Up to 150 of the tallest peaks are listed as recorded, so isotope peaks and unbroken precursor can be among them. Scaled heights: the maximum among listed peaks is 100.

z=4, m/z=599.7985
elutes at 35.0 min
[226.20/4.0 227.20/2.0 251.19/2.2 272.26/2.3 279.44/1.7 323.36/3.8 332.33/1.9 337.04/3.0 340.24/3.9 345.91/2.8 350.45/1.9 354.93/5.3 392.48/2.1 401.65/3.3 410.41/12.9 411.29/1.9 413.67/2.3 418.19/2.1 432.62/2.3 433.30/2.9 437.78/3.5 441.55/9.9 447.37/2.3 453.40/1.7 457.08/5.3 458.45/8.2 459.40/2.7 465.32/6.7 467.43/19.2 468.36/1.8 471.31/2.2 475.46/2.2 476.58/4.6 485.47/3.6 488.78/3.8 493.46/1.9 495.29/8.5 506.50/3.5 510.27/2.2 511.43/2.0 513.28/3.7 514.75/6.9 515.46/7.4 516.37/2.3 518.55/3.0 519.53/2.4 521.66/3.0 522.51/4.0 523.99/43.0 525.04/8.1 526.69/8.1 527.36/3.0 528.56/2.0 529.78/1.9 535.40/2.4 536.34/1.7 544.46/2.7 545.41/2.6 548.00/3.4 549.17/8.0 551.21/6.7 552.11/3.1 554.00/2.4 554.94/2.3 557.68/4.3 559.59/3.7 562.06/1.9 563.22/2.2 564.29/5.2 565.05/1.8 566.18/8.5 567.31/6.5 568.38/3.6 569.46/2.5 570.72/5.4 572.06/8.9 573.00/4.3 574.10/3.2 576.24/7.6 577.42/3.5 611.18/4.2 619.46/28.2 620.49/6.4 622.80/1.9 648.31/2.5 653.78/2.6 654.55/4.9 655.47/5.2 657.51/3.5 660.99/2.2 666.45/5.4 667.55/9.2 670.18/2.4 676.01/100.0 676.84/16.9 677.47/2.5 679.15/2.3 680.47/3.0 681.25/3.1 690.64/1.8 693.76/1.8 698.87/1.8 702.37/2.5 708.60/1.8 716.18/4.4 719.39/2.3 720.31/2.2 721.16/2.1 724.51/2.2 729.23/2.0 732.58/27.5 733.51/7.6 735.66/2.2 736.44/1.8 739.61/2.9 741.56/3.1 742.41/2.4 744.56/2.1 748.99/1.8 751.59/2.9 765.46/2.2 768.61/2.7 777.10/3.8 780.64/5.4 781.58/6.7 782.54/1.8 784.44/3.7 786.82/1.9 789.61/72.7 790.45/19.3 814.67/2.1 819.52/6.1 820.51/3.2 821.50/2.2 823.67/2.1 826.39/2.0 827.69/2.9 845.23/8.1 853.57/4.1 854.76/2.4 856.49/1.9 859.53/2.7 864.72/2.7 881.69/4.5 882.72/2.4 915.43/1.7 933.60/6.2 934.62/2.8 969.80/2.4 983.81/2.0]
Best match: SDDLPHWVLSAMKC[+57.0215]LANWPR
Estimated probability: 90%
Modified residues: carbamidomethylation on C14
Elemental formula: C107H162N30O29S2
Precursor error: +3.5 ppm
Bonds covered: 3 of 19
Protein's organism: Homo sapiens
Precursor neutral mass: 2395.165 Da
Ion assignments: 272.26 y2 | 458.45 y3 | 459.40 y3 M+1 | 572.06 y4 or y14-H2O^3 | 667.55 y11^2

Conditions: The biological material was derived from Homo sapiens. The enzyme used for digestion was trypsin. MS instrument: LTQ Orbitrap Velos. Fragment masses are of low resolution, good to about 0.5 m/z.